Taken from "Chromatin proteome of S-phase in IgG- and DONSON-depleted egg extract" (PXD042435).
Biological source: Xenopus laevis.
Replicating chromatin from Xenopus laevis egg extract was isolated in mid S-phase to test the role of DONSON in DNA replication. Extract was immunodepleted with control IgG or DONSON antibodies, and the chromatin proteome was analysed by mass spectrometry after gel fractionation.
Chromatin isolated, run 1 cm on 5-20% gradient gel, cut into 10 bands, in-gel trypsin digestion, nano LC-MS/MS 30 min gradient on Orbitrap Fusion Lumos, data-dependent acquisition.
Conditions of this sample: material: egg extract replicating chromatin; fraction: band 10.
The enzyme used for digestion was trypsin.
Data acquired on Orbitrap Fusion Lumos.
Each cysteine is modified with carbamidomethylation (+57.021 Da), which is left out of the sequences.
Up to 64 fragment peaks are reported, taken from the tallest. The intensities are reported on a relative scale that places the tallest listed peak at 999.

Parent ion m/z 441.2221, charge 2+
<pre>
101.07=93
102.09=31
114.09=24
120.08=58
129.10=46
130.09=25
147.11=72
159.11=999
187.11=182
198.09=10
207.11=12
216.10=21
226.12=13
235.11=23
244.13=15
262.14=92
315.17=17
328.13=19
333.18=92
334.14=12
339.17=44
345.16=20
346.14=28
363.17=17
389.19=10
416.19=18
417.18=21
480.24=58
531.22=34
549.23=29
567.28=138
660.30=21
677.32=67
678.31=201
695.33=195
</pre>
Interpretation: SVQSFADK
Assignment confidence: secure
PTMs: none | Calculated monoisotopic mass: 880.4290 Da | Precursor mass error: +0.7 ppm | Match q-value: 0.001
Marked peaks: {"Q immonium": 101.07, "F immonium": 120.08, "y1-H2O": 129.10, "y1-NH3": 130.09, "y1": 147.11, "a2": 159.11, "b2": 187.11, "internal QS-H2O": 198.09, "internal SF-CO": 207.11, "internal QS": 216.10, "internal SF": 235.11, "y2-H2O": 244.13, "y2": 262.14, "b3": 315.17, "y3": 333.18, "internal FAD": 334.14, "y6-H2O++": 339.17, "internal QSF-H2O": 345.16, "internal QSF": 363.17, "y7-NH3++": 389.19, "y4": 480.24, "y5": 567.28, "y6-H2O": 677.32, "y6-NH3": 678.31, "y6": 695.33}